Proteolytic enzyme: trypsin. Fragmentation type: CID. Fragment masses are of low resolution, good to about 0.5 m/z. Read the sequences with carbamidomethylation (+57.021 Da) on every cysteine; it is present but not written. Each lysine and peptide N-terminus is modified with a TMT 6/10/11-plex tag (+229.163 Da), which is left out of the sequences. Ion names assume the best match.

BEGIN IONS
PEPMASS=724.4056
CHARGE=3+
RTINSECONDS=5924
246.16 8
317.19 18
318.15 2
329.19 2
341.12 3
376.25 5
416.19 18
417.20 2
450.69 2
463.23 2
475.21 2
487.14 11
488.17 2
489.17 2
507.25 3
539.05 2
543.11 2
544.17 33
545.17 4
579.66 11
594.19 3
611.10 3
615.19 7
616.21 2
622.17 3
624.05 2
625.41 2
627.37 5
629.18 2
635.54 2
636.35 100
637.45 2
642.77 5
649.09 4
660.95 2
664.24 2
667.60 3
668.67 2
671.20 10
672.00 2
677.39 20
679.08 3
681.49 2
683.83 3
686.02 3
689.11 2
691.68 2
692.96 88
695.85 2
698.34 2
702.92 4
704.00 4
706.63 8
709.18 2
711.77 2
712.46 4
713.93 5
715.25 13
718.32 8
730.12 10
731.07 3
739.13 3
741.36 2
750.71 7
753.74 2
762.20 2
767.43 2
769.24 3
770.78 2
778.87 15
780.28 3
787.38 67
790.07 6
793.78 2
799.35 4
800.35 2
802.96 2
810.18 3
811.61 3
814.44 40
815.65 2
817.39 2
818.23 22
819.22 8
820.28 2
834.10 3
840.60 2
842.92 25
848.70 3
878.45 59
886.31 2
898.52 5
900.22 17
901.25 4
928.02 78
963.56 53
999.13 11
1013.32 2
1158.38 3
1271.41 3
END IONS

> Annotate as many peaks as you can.
246.16 (y(2)), 317.19 (y(3)), 416.19 (y(4)), 487.14 (y(5)), 544.17 (y(6)), 615.19 (y(7)), 730.12 (y(8)), 787.38 (y(9)), 900.22 (y(10)), 450.69 (y(10)++), 507.25 (y(11)++), 677.39 (y(14)++), 750.71 (y(15)++), 671.20 (b(4)), 818.23 (b(5)), 1158.38 (b(8)), 579.66 (b(8)++), 636.35 (b(9)++), 692.96 (b(10)++), 778.87 (b(12)++), 814.44 (b(13)++), 842.92 (b(14)++), 878.45 (b(15)++), 928.02 (b(16)++), 963.56 (b(17)++), 999.13 (b(18)++), 417.20 (y(4) M+1), 488.17 (y(5) M+1), 545.17 (y(6) M+1), 616.21 (y(7) M+1), 731.07 (y(8) M+1), 819.22 (b(5) M+1), 901.25 (y(10) M+1)

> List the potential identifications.
VTLQFPDQLLGDAGAVAAR
P(correct): 0.99
Competing matches: none found